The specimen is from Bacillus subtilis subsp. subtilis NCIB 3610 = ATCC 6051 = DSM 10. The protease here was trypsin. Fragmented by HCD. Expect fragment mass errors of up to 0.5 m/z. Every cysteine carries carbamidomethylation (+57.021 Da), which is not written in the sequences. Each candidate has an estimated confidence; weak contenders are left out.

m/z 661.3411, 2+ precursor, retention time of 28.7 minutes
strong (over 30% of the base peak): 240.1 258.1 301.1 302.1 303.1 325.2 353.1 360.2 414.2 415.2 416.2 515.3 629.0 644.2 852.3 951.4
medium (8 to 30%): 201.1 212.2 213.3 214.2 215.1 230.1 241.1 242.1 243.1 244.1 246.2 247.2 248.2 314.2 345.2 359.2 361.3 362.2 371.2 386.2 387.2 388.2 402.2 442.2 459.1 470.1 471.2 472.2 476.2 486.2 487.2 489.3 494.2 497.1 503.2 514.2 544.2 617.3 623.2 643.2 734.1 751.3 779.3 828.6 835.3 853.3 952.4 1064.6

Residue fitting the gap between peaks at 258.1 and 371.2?
Delta = 113.1; match: leucine or isoleucine (L/I) (residue mass 113.1).

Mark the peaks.
476.2: y4, 623.2: y5, 751.3: y6, 852.3: y7, 951.4: y8, 1064.6: y9, 258.1: b2, 371.2: b3, 470.1: b4, 835.3: y7-NH3, 240.1: b2-H2O, 353.1: b3-H2O, 442.2: a4, 230.1: a2 or y2-H2O, 853.3: y7 iso1, 952.4: y8 iso1

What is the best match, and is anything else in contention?
  EQIVTQFNNTK (secure)

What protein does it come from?
Plipastatin synthase subunit E (ppsE, O31827), residues 459 to 469.